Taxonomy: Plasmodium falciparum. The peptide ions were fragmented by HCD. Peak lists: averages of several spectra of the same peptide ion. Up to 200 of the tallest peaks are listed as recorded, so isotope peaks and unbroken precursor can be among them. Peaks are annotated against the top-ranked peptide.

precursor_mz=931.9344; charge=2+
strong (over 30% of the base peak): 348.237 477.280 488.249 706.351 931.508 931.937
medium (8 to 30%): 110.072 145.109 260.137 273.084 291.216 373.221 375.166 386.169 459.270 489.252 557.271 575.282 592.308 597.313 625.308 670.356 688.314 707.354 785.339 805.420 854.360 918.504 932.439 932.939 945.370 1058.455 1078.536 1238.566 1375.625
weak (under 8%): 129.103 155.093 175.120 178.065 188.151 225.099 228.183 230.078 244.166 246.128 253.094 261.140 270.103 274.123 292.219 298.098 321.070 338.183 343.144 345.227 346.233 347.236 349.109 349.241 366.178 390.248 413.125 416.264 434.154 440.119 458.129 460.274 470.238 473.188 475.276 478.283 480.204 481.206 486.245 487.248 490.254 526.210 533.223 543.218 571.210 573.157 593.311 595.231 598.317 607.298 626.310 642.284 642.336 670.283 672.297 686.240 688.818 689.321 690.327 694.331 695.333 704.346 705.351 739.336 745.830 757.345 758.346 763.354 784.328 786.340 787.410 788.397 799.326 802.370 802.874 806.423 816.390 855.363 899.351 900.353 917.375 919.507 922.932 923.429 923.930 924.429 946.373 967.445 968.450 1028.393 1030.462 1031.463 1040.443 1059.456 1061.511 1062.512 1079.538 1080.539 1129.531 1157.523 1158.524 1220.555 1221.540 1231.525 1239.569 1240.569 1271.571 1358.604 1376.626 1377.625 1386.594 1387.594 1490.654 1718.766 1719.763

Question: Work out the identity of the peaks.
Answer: 291.216 -> y1 | 348.237 -> y2 | 477.280 -> y3 | 592.308 -> y4 | 706.351 -> y5 | 805.420 -> y6 | 918.504 -> y7 | 1078.536 -> y8 | 1238.566 -> y9 | 1375.625 -> y10 | 688.314 -> y10^2 | 1490.654 -> y11 | 745.830 -> y11^2 | 802.370 -> y12^2 | 260.137 -> b1 | 373.221 -> b2 | 488.249 -> b3 | 625.308 -> b4 | 785.339 -> b5 | 945.370 -> b6 | 473.188 -> b6^2 | 1058.455 -> b7 | 1157.523 -> b8 | 1271.571 -> b9 | 1386.594 -> b10 | 459.270 -> y3-H2O | 575.282 -> y4-NH3 | 787.410 -> y6-H2O | 788.397 -> y6-NH3 | 1061.511 -> y8-NH3 | 1220.555 -> y9-H2O | 1221.540 -> y9-NH3 | 1358.604 -> y10-NH3 | 470.238 -> b3-H2O | 607.298 -> b4-H2O | 1040.443 -> b7-H2O | 345.227 -> a2 | 597.313 -> a4 | 757.345 -> a5 | 917.375 -> a6 | 1030.462 -> a7 | 1129.531 -> a8 | 922.932 -> precursor-H2O^2 | 931.937 -> precursor^2 | 225.099 -> DH-CO internal | 230.078 -> ND internal | 246.128 -> C(cam)L-CO internal | 253.094 -> DH internal | 270.103 -> HC(cam)-CO internal | 274.123 -> C(cam)L internal | 298.098 -> HC(cam) internal | 321.070 -> C(cam)C(cam) internal | 366.178 -> LDH internal | 413.125 -> DHC(cam) internal | 434.154 -> C(cam)C(cam)L internal | 458.129 -> HC(cam)C(cam) internal | 526.210 -> LDHC(cam) internal | 533.223 -> C(cam)C(cam)LV internal | 571.210 -> HC(cam)C(cam)L internal | 573.157 -> DHC(cam)C(cam) internal | 110.072 -> immonium H | 145.109 -> tag ion | 261.140 -> b1+i | 292.219 -> y1+i | 346.233 -> a2+i | 347.236 -> a2+2i | 349.241 -> y2+i | 460.274 -> y3-H2O+i | 478.283 -> y3+i | 489.252 -> b3+i | 490.254 -> b3+2i | 593.311 -> y4+i | 598.317 -> a4+i | 626.310 -> b4+i | 688.818 -> y10^2+i | 707.354 -> y5+i | 758.346 -> a5+i | 786.340 -> b5+i | 802.874 -> y12^2+i | 806.423 -> y6+i | 919.507 -> y7+i | 923.429 -> precursor-H2O^2+i | 923.930 -> precursor-H2O^2+2i | 924.429 -> precursor-H2O^2+3i | 932.439 -> precursor^2+i | 932.939 -> precursor^2+2i | 946.373 -> b6+i | 1031.463 -> a7+i | 1059.456 -> b7+i | 1062.512 -> y8-NH3+i | 1079.538 -> y8+i | 1080.539 -> y8+2i | 1158.524 -> b8+i | 1239.569 -> y9+i | 1240.569 -> y9+2i | 1376.626 -> y10+i | 1377.625 -> y10+2i | 1387.594 -> b10+i

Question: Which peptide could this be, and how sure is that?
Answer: (itraq4)-DLDHC(cam)C(cam)LVNDEGK(itraq4), probability 0.99

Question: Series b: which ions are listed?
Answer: b1, b2, b3, b4, b5, b6, b7, b8, b9 and b10.

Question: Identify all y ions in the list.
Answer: y1, y2, y3, y4, y5, y6, y7, y8, y9, y10, y11 and y12.